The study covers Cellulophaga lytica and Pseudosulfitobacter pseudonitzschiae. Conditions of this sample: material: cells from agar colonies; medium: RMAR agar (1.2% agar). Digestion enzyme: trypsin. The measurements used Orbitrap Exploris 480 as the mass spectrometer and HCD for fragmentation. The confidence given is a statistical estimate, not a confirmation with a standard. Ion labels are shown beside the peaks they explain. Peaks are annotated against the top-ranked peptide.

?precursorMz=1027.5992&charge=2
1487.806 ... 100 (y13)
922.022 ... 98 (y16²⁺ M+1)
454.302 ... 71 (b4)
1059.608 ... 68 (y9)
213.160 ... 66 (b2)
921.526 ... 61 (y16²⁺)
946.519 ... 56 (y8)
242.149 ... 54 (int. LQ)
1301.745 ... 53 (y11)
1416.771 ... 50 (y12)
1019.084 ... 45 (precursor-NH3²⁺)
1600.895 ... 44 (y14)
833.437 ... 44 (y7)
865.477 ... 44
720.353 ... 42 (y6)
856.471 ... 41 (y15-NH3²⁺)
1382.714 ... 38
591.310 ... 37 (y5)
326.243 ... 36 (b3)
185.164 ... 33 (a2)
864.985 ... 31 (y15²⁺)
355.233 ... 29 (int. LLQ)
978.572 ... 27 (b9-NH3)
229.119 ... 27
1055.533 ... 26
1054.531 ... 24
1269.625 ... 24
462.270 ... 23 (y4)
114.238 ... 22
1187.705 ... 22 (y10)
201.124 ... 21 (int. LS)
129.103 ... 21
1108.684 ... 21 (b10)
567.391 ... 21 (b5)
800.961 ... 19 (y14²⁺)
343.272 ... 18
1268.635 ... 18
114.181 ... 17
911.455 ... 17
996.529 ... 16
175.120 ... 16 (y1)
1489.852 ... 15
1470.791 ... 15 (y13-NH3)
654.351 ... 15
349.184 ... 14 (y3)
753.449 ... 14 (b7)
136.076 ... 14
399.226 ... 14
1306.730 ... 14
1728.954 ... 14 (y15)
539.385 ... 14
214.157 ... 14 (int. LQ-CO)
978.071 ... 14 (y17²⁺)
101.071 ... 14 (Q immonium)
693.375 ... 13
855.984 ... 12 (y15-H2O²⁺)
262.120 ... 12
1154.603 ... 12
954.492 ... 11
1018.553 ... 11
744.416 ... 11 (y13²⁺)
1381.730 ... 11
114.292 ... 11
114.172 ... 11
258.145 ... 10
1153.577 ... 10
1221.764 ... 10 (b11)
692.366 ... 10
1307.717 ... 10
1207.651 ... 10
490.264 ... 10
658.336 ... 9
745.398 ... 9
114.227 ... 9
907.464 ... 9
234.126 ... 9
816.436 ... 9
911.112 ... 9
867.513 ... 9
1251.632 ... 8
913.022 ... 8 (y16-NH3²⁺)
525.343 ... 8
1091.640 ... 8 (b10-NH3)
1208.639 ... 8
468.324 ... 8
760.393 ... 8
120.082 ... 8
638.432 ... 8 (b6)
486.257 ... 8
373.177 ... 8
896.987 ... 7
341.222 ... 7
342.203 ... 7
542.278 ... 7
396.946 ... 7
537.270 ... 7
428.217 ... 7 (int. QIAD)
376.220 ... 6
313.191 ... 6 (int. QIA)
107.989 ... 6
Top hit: VLLQIADNKLLLEELSSR 99%
Modifications: none
Cleavages seen: 16 of 17
Source protein: NusB antitermination factor (Celly_0129, F0RG04)
Precursor neutral mass: 2053.184 Da
Stretches of unproven order: none
Further peaks fit a co-eluting peptide: DIIGSSVLDVTNFTTNTQK, 2+, precursor 1027.03. Ions: b2 229.119, b3 342.203, y3 376.220, b4 399.226, b5 486.257, y4 490.264